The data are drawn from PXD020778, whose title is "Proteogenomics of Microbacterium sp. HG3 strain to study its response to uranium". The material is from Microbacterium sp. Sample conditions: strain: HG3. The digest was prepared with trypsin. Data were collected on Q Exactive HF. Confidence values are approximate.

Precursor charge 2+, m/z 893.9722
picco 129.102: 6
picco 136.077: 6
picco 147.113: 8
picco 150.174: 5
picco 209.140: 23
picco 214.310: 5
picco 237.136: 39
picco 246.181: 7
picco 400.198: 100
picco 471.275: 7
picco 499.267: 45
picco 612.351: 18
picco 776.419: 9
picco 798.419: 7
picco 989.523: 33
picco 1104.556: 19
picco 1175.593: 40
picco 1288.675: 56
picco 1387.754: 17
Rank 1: YVHVIADGGVGTSGDIVK - 0.90
Modifications: none
Precursor mass error: +2.1 ppm
Intensity explained: 98%
Backbone bonds with an ion: 8 of 17
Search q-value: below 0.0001
Precursor neutral mass: 1785.930 Da
Fragment annotation: {"y1-H2O": 129.102, "imm. Y": 136.077, "y1": 147.113, "internal VH-CO": 209.140, "internal VH": 237.136, "y2": 246.181, "b3": 400.198, "a4": 471.275, "b4": 499.267, "b5": 612.351, "y8": 776.419, "b7": 798.419, "y11": 989.523, "y12": 1104.556, "y13": 1175.593, "y14": 1288.675, "y15": 1387.754}